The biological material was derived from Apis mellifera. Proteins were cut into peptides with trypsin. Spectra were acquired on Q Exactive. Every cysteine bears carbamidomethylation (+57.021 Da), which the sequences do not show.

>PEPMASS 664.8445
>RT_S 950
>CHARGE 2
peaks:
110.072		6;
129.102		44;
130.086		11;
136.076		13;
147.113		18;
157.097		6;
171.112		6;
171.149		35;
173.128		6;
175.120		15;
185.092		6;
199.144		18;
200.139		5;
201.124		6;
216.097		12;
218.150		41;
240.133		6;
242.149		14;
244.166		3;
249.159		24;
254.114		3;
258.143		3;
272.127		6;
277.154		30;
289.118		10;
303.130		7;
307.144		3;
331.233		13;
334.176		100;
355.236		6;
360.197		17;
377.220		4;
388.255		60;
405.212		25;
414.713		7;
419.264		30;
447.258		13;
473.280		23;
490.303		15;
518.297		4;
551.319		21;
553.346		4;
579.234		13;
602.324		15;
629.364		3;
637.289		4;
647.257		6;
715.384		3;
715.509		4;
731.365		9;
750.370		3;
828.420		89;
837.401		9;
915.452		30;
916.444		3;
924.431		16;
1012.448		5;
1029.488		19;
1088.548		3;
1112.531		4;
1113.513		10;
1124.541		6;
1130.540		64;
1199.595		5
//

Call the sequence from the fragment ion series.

Precursor: m/z 664.8445; charge: 2+; neutral mass: 1327.674 Da.

y ions in order from the C-terminus, measured from water plus a proton (19.018):
y1 175.120: +156.102 = R
y3 360.197: +185.077 = possibly A + N, or G + Q
y4 473.280: +113.083 = L/I
y5 602.324: +129.044 = E
y6 731.365: +129.041 = E
y7 828.420: +97.055 = P
y8 915.452: +87.032 = S
y9 1029.488: +114.036 = N
y10 1130.540: +101.052 = T
Last y ion to whole peptide (MH+): 198.14 = maybe V + V

Sequence with mass gaps: [198.14]TNSPEEL[185.077]R. I and L are not distinguished.

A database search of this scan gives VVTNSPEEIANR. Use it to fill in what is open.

198.14: VV, 198.137 by calculation
185.077: AN, 185.080 by calculation
Total: 1327.673 Da calculated, 1327.674 Da from the precursor.

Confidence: 0.99
Fragment annotation: 175.120: y1, 360.197: y3, 473.280: y4, 602.324: y5, 731.365: y6, 828.420: y7, 414.713: y7++, 915.452: y8, 1029.488: y9, 1130.540: y10, 199.144: b2, 1112.531: y10-H2O, 1113.513: y10-NH3, 171.149: a2, 303.130: internal-TNS